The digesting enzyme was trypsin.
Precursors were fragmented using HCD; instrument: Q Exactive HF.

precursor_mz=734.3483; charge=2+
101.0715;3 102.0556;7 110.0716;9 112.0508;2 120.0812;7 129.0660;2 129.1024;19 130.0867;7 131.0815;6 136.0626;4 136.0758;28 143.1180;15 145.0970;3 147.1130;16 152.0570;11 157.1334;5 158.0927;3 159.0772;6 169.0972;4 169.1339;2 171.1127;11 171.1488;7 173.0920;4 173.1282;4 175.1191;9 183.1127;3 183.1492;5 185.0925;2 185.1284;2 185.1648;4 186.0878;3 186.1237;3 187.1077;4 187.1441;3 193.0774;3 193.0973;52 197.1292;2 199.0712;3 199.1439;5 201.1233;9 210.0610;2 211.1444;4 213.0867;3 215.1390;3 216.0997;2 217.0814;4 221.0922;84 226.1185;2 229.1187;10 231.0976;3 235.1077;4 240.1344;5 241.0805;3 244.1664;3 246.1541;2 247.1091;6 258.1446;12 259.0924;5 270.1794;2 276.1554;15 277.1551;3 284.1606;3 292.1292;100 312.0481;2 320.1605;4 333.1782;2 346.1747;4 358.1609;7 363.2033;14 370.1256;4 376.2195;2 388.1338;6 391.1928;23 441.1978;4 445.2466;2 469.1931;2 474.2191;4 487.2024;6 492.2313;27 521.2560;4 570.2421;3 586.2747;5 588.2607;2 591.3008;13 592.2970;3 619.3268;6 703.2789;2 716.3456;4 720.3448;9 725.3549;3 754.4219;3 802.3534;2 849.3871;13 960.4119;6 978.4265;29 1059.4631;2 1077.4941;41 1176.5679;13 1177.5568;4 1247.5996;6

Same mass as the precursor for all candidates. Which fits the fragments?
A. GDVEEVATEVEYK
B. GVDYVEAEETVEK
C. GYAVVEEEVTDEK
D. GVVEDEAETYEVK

Final answer: C, GYAVVEEEVTDEK. Count the b and y ions that match: 1 for A, 2 for B, 12 for C and 1 for D.

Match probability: 99%
Fragment matches:
- imm(E), 102.0556
- y1-H2O, 129.1024
- y1-NH3, 130.0867
- imm(Y), 136.0758
- int. AV-CO, 143.1180
- y1, 147.1130
- int. AV, 171.1127
- int. VV-CO, 171.1488
- int. VT-CO, 173.1282
- int. VT-H2O, 183.1127
- a2, 193.0973
- int. TD-H2O, 199.0712
- int. VV, 199.1439
- int. VT, 201.1233
- int. TD, 217.0814
- b2, 221.0922
- int. VE, 229.1187
- int. EE-CO, 231.0976
- int. YA, 235.1077
- int. EE-H2O, 241.0805
- y2-H2O, 258.1446
- int. EE, 259.0924
- int. AVV, 270.1794
- y2, 276.1554
- b3, 292.1292
- int. VEE, 358.1609
- a4, 363.2033
- int. EEE-H2O, 370.1256
- int. EEE, 388.1338
- b4, 391.1928
- y4-H2O, 474.2191
- int. VEEE, 487.2024
- y4, 492.2313
- y5, 591.3008
- y6, 720.3448
- y7, 849.3871
- y8-H2O, 960.4119
- y8, 978.4265
- y10, 1176.5679
- y11, 1247.5996